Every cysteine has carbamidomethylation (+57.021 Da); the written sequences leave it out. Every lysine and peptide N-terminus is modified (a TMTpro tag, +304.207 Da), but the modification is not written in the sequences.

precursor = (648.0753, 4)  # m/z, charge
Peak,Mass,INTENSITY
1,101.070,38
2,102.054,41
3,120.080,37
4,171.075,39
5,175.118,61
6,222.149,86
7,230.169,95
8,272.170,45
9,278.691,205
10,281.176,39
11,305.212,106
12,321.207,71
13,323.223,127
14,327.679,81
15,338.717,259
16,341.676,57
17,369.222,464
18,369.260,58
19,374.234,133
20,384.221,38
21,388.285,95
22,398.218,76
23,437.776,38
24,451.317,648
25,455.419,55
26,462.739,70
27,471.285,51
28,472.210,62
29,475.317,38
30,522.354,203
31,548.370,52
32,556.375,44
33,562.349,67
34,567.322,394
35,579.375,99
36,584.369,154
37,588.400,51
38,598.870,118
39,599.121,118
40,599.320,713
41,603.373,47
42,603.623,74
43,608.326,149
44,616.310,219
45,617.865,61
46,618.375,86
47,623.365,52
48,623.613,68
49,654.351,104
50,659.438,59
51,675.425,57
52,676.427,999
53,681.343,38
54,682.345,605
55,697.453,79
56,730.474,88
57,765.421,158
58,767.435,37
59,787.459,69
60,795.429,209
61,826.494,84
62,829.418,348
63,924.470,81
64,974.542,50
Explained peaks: 451.32 is y1, 579.38 is y2, 676.43 is y3, 338.72 is y3++, 472.21 is b1, 682.35 is b3, 795.43 is b4, 924.47 is b5, 562.35 is y2-NH3, 787.46 is y4-NH3, 471.29 is b2-H3PO4, 584.37 is b3-H3PO4, 697.45 is b4-H3PO4, 826.49 is b5-H3PO4, 654.35 is a3, 767.44 is a4, 101.07 is immonium Q, 102.05 is immonium E, 305.21 is intact tag
Possible sequences:
* S[+79.9663]PLIESTANMENNQPQK - 0.99
Calculated monoisotopic mass: 2588.2803 Da | Precursor mass error: -3.2 ppm | Matched intensity: 42% | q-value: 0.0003 | Observed mass: 2588.272 Da | Stretches of unproven order: P2-L3, S6-Q14

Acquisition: Recorded for this sample: fraction: 6. The protease here was trypsin. Peptides were fragmented with HCD.